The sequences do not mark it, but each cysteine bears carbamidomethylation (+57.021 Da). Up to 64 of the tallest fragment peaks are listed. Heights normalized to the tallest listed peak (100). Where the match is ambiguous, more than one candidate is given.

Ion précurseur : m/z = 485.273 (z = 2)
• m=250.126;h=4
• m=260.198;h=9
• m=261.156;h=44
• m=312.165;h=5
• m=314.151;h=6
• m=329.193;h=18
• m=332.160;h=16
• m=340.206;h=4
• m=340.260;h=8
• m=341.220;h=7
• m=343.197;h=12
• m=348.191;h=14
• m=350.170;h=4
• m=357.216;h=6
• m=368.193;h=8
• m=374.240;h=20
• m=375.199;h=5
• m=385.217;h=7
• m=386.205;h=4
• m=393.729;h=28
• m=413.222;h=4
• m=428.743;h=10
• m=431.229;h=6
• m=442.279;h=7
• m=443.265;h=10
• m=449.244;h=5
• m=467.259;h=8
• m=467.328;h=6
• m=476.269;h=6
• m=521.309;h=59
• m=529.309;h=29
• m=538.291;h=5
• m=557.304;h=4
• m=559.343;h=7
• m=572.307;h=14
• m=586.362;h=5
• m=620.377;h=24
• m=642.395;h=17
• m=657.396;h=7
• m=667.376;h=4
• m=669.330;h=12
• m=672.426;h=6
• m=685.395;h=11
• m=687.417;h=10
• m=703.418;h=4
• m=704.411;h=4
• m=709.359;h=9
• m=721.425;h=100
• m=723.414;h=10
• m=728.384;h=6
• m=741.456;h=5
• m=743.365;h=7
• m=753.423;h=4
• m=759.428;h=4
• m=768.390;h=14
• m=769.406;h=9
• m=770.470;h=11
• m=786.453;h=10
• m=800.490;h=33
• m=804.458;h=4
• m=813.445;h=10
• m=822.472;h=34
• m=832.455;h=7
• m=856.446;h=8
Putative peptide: FTTVFLNK (0.99)
Mods: none | Explained intensity: 43% | Backbone bonds with an ion: 6 of 7 | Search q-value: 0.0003
Fragment assignments: y2 (261.156), b3-18 (332.160), TVF internal (348.191), b3 (350.170), y3-17 (357.216), y3 (374.240), b4-18 (431.229), b4 (449.244), precursor-18^2+ (476.269), y4 (521.309), y5 (620.377), y6-18 (703.418), y6 (721.425), y7-18 (804.458), y7 (822.472)

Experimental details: The specimen is from Myxococcus xanthus DK 1622. Sample details: strain: DK1622 background; material: cells. The sample was digested using trypsin. How were the spectra acquired? On Orbitrap Exploris 480, using HCD.